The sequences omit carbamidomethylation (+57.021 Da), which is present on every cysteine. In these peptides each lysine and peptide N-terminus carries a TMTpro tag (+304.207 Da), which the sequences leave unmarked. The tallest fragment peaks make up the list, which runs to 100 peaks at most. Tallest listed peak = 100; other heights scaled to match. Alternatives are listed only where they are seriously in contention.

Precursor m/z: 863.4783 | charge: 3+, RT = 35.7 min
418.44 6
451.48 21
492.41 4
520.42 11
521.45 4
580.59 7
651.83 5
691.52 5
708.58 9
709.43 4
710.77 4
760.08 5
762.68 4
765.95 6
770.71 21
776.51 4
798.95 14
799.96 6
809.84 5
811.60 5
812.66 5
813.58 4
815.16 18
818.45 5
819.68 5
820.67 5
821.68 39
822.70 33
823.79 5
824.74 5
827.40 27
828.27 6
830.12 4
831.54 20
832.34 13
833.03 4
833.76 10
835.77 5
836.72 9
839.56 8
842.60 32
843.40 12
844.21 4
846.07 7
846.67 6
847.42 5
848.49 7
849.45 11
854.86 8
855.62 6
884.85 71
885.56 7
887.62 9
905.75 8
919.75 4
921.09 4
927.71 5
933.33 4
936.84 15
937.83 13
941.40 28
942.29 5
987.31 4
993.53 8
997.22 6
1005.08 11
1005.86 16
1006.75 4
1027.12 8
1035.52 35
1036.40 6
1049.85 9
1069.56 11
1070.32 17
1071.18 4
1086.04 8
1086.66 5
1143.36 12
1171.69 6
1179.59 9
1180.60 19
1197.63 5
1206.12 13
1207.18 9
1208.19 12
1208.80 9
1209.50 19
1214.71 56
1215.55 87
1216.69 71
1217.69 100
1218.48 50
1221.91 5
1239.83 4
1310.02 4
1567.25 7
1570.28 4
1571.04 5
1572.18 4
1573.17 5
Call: NTPCSENKLDIQEK (0.99)
Chemical formula: C92[13C]21H189N23[15N]6O36S; Backbone bonds with an ion: 8 of 13; Protein match: ATP-dependent DNA/RNA helicase DHX36 (DHX36, Q9H2U1); Measured neutral mass: 2587.413 Da; Residues whose order the peaks leave open: N1-T2, P3-E6, N7-K8
Peak annotations: 451.48 is y1+, 492.41 is a2+, 520.42 is b2+, 521.45 is b2+ iso1, 580.59 is y2+, 691.52 is y3-NH3+, 708.58 is y3+, 709.43 is y3+ iso1, 770.71 is b8++, 798.95 is y8++, 821.68 is y4+, 827.40 is b9++, 884.85 is b10++, 936.84 is y5+, 941.40 is b11++, 993.53 is b6+, 1005.08 is b12++, 1035.52 is y12++, 1049.85 is y6+, 1069.56 is b13++

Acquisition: The sample analysed here came from Homo sapiens. Recorded for this sample: strain: Ramos; material: cells. The digestion used trypsin. Fragmentation used: CID. Fragments were measured at unit resolution, so match them within 0.5 m/z.